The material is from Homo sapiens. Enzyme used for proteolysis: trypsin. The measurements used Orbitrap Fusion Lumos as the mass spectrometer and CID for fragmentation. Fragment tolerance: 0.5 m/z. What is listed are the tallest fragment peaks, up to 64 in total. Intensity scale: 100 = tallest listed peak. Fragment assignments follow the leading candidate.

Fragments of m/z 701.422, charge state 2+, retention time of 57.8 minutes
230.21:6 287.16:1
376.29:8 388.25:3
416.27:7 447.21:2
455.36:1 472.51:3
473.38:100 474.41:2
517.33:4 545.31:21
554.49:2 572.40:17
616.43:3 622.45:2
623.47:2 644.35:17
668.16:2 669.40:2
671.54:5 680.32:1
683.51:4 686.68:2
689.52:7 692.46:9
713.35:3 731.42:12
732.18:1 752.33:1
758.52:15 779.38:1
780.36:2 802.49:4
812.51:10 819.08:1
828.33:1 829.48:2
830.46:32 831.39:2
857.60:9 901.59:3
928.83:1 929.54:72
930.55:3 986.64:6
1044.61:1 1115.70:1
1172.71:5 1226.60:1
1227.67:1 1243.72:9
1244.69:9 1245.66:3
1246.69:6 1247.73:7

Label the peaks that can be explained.
376.29 y1
473.38 y2
572.40 y3
671.54 y4
758.52 y5
857.60 y6
986.64 y7
416.27 b2
545.31 b3
644.35 b4
731.42 b5
830.46 b6
929.54 b7
713.35 b5-H2O
812.51 b6-H2O
388.25 a2
517.33 a3
616.43 a4
802.49 a6
901.59 a7
692.46 precursor-H2O 2+
474.41 y2 13C
831.39 b6 13C
930.55 b7 13C

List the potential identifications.
(tmt)-GEEVSVVPK(tmt), near certain

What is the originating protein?
Zinc finger FYVE domain-containing protein 1 (ZFYVE1, Q9HBF4), residues 479 to 487.